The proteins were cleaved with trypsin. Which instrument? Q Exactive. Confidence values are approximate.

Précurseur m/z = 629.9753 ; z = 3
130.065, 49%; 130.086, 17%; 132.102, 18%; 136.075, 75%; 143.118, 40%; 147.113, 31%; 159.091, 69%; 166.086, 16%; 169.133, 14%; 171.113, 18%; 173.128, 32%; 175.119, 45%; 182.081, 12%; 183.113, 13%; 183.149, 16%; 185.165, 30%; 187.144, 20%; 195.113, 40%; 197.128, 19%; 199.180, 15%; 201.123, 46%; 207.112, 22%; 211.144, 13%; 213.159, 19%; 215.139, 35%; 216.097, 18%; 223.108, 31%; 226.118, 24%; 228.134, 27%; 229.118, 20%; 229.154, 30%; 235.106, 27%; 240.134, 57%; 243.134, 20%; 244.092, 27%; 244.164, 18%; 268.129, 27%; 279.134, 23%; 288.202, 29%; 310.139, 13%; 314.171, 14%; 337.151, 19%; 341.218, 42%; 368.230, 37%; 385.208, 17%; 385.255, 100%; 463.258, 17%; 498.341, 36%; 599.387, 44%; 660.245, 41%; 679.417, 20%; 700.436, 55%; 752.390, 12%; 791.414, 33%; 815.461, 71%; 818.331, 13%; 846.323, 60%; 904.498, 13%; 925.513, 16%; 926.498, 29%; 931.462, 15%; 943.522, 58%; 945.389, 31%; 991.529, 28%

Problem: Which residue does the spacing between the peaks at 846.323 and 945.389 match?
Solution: A difference of 99.066 is observed; it matches valine (V), residue mass 99.068.

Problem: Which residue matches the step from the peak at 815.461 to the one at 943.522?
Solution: The spacing of 128.061 matches glutamine (Q), whose residue mass is 128.059.

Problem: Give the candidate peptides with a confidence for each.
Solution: KEGDDDWVQDTTIPLR
ID confidence: confident, 99%

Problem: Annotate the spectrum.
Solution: 175.119 is y(1)+; 288.202 is y(2)+; 385.255 is y(3)+; 498.341 is y(4)+; 599.387 is y(5)+; 700.436 is y(6)+; 815.461 is y(7)+; 943.522 is y(8)+; 660.245 is b(6)+; 846.323 is b(7)+; 945.389 is b(8)+; 368.230 is y(3)-NH3+; 925.513 is y(8)-H2O+; 926.498 is y(8)-NH3+; 463.258 is y(8)-H2O++; 240.134 is b(2)-H2O+; 818.331 is a(7)+; 183.149 is int IP-CO; 187.144 is int TI-CO; 197.128 is int TI-H2O; 211.144 is int IP; 215.139 is int TI; 216.097 is int QD-CO; 228.134 is int VQ; 244.092 is int QD; 159.091 is immonium W

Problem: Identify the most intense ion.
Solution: m/z 385.255 = y(3)+; the last 3 residues (PLR), charge 1+.

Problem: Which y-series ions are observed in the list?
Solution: y1, y2, y3, y4, y5, y6, y7 and y8.